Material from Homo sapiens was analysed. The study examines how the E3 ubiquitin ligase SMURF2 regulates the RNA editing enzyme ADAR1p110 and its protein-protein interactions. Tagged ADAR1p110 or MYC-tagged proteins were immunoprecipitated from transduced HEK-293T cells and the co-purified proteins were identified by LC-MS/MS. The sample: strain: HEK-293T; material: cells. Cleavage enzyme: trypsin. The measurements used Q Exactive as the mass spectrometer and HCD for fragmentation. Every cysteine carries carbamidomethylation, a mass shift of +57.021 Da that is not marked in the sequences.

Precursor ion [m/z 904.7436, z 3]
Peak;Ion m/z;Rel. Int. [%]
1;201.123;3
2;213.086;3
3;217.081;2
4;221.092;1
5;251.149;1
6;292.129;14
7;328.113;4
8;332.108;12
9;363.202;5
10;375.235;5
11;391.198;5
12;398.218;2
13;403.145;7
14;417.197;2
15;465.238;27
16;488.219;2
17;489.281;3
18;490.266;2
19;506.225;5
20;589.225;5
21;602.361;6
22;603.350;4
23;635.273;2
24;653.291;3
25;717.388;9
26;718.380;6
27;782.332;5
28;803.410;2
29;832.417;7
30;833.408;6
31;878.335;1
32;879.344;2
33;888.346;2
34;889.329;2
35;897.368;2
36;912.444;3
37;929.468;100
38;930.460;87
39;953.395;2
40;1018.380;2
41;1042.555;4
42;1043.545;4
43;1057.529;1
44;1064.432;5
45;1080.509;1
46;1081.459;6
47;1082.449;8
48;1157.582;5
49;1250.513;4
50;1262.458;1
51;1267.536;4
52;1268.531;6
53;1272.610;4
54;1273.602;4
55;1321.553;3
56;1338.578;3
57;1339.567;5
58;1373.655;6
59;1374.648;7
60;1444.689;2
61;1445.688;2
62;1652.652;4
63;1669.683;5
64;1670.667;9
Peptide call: AGYVDFEN(+0.98)GQWATDDIPDDLNSIR
Confidence: 85%
Other possibilities: AGYVDFENGQWATDDIPDDLNSIR selected as M+1, 10%
Molecular formula: C118H170N30O44
Mass error: +3.8 ppm
Source protein: Double-stranded RNA-specific adenosine deaminase (ADAR, P55265)
Organism: Homo sapiens
Measured neutral mass: 2711.209 Da
Fragment matches, taking the likeliest candidate: 201.123 is internal-SI; 213.086 is internal-PD; 217.081 is internal-TD; 221.092 is internal-GY; 292.129 is b3; 328.113 is internal-PDD; 332.108 is internal-TDD; 363.202 is a4; 375.235 is y3; 391.198 is b4; 403.145 is internal-ATDD; 465.238 is y8^2+; 488.219 is b5-H2O; 489.281 is y4; 506.225 is b5; 602.361 is y5; 635.273 is b6-H2O; 653.291 is b6; 717.388 is y6; 782.332 is b7; 832.417 is y7; 879.344 is b8-H2O; 897.368 is b8; 912.444 is y8-NH3; 929.468 is y8; 1042.555 is y9; 1064.432 is b10-H2O; 1082.449 is b10; 1157.582 is y10; 1250.513 is b11-H2O; 1268.531 is b11; 1272.610 is y11; 1321.553 is b12-H2O; 1339.567 is b12; 1373.655 is y12; 1374.648 is y12 isotope; 1444.689 is y13; 1445.688 is y13 isotope; 1652.652 is b15-H2O; 1670.667 is b15